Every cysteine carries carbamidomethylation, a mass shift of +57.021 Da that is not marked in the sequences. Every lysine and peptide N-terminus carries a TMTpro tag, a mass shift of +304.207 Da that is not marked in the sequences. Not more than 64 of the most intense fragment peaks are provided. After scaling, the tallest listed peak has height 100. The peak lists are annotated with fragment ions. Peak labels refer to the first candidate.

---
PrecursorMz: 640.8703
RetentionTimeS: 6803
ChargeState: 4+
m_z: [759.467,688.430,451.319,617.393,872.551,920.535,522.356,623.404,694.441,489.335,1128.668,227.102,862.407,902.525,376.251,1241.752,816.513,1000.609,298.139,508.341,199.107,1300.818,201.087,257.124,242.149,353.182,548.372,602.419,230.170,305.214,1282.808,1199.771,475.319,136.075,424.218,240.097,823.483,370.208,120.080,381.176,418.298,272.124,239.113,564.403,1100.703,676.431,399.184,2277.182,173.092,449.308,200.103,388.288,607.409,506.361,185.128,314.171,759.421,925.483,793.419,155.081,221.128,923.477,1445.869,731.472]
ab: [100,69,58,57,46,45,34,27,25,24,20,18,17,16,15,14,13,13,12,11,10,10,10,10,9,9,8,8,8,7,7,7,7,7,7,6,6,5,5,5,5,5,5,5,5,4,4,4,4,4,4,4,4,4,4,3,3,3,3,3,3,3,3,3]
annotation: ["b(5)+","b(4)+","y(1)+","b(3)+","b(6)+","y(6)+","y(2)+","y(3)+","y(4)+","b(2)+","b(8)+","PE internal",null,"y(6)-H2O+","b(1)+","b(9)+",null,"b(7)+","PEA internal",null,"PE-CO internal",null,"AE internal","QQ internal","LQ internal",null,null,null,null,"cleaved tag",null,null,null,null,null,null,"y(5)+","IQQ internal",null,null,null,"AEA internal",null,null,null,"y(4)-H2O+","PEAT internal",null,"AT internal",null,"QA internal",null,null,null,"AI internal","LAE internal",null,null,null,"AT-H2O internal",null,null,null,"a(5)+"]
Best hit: ALQAAIQQLAEAQPEATAK - almost certain, 99%
Mods: only the fixed ones
Formula: C100[13C]14H192N26[15N]4O35
Error: +0.1 ppm
Intensity explained: 78%
Bond coverage: 15 of 18
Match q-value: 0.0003
Protein match: Stalled ribosome sensor GCN1 (Gcn1, E9PVA8)
Location: 69-87
Observed mass: 2559.452 Da
Residues the ladder does not order: A10-Q13

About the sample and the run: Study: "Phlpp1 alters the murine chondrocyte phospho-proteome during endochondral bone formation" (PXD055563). Organism(s): Mus musculus. The proteins were cleaved with trypsin. Recorded on Orbitrap Fusion Lumos.